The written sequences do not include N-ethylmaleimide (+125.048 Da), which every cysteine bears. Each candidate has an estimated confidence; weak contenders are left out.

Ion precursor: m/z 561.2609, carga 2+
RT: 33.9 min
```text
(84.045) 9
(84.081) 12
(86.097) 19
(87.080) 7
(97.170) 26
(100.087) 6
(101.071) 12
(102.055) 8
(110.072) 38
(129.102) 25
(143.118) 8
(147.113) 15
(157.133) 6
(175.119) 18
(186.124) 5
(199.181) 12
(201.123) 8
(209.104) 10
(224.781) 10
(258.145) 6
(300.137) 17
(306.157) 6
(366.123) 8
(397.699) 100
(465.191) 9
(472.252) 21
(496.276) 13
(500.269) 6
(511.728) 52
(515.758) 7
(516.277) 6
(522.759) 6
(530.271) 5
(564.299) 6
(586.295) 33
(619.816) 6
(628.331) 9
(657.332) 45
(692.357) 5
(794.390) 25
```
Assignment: VCHANPAER, 0.99
PTMs: only the fixed ones
Calculated mass: 1120.5084 Da
Error: -1.0 ppm
Explained intensity: 61%
Cleavages seen: 6 of 8
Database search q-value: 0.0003
Observed mass: 1120.507 Da
Order not fixed by the main ion series: P6-E8
Fragment ions:
m/z 175.119: y1
m/z 472.252: y4
m/z 586.295: y5
m/z 657.332: y6
m/z 794.390: y7
m/z 397.699: y7++
m/z 511.728: y8++
m/z 465.191: b3
m/z 300.137: a2
m/z 209.104: int. HA
m/z 366.123: int. CH
m/z 84.045: imm E-H2O
m/z 102.055: imm E
m/z 110.072: imm H

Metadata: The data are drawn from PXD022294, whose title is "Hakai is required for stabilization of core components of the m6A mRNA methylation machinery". The specimen is from Drosophila melanogaster. Conditions of this sample: strain: S2R+; material: cells; genotype: control knockdown (lacZ dsRNA). The enzyme used for digestion was trypsin. Instrument: Q Exactive Plus, HCD.